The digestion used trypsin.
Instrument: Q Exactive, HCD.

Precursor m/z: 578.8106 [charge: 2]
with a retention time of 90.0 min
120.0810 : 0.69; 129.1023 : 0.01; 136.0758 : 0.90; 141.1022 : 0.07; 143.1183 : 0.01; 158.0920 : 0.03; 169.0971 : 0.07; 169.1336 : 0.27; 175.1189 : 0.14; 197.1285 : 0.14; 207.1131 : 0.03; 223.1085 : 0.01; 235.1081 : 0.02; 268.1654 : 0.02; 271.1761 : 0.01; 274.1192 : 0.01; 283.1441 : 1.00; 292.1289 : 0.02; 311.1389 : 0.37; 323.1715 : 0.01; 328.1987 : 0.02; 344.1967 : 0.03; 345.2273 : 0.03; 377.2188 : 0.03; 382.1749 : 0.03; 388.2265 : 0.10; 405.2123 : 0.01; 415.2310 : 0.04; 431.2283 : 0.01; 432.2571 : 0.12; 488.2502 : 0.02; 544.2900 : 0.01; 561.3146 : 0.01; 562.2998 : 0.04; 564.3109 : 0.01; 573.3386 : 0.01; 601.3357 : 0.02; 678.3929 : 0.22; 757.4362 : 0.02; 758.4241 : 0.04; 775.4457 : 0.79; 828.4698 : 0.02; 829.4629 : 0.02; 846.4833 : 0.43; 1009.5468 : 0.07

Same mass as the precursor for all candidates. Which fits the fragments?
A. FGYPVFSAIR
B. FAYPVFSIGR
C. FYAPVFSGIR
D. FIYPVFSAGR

Option C.

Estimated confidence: 99%
Fragment assignments: {"283.1441": "a2", "136.0758": "immonium Y", "775.4457": "y7", "120.0810": "immonium F", "846.4833": "y8", "311.1389": "b2", "169.1336": "internal PV-CO", "678.3929": "y6", "197.1285": "internal PV", "175.1189": "y1", "432.2571": "y4", "388.2265": "y7^2+", "1009.5468": "y9", "169.0971": "internal AP", "141.1022": "internal AP-CO", "758.4241": "y7-NH3", "415.2310": "y4-NH3", "562.2998": "y5-NH3", "344.1967": "internal PVF", "345.2273": "y3", "382.1749": "b3", "158.0920": "y1-NH3", "207.1131": "internal YA-CO", "829.4629": "y8-NH3", "328.1987": "y3-NH3", "757.4362": "y7-H2O", "268.1654": "internal APV", "488.2502": "internal PVFSG", "601.3357": "internal PVFSGI", "292.1289": "internal FSG", "235.1081": "internal YA", "828.4698": "y8-H2O", "561.3146": "y5-H2O", "431.2283": "internal YAPV", "405.2123": "internal FSGI", "274.1192": "internal FSG-H2O", "271.1761": "y2-NH3"}